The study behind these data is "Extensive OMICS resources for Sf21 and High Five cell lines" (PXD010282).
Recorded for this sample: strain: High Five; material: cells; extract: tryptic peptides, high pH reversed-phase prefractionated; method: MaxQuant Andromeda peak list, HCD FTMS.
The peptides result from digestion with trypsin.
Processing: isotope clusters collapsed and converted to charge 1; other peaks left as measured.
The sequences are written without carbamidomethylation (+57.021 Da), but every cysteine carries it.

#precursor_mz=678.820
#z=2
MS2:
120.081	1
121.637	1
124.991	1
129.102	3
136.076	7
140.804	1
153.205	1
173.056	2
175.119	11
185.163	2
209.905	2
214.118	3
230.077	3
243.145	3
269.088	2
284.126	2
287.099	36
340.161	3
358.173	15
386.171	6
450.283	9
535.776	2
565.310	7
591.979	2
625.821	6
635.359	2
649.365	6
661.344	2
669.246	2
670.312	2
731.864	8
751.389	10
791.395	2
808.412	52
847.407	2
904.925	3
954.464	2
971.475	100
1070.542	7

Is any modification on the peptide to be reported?
Modifications to report: none.

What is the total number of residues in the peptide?
12 residues.

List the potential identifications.
DGGGVYGWDFKR
Match confidence: firm, 99%

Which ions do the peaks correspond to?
{"120.081": "imm(F)", "136.076": "imm(Y)", "173.056": "b(2)", "175.119": "y(1)", "214.118": "int GGV", "230.077": "b(3)", "269.088": "b(4)-H2O", "287.099": "b(4)", "358.173": "a(5)", "386.171": "b(5)", "450.283": "y(3)", "535.776": "y(8)++", "565.310": "y(4)", "670.312": "precursor-NH3++", "751.389": "y(5)", "808.412": "y(6)", "971.475": "y(7)", "1070.542": "y(8)"}

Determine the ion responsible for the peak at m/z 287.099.
At m/z 287.099: b(4), corresponding to the first 4 residues (DGGG), charge 1+.